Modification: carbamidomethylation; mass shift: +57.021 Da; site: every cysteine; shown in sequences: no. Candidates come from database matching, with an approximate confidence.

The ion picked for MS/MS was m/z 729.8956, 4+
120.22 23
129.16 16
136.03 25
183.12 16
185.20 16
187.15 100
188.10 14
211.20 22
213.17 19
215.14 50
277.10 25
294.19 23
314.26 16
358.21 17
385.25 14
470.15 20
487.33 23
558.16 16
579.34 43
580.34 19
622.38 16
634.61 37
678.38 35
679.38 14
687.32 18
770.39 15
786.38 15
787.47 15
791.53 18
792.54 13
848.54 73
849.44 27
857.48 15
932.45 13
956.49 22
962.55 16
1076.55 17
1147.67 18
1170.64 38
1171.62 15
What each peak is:
294.19 → y2
579.34 → y5
678.38 → y6
791.53 → y7
848.54 → y8
1076.55 → y10
1147.67 → y11
215.14 → b2
314.26 → b3
385.25 → b4
1170.64 → b11
634.61 → b12 2+
129.16 → y1-H2O
277.10 → y2-NH3
187.15 → a2
120.22 → F immonium
679.38 → y6 13C
849.44 → y8 13C
1171.62 → b11 13C
Candidate: TIVAVNKDEEAPIFEIADLGIVGDLFK, probability 0.90
Mass error: +0.0 ppm
Intensity explained: 62%
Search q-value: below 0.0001
Protein: Electron transfer flavoprotein alpha-subunit (etfA, I7FZT6)
Protein's organism: Mycolicibacterium smegmatis

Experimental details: The analysed material came from Mycolicibacterium smegmatis. Conditions of this sample: material: whole cells; medium: Middlebrook 7H9; time: mid-exponential phase (OD600 0.8); genotype: wild type. For digestion, trypsin was used. What were the spectra measured on? Orbitrap Fusion. Fragment masses are of low resolution, good to about 0.5 m/z.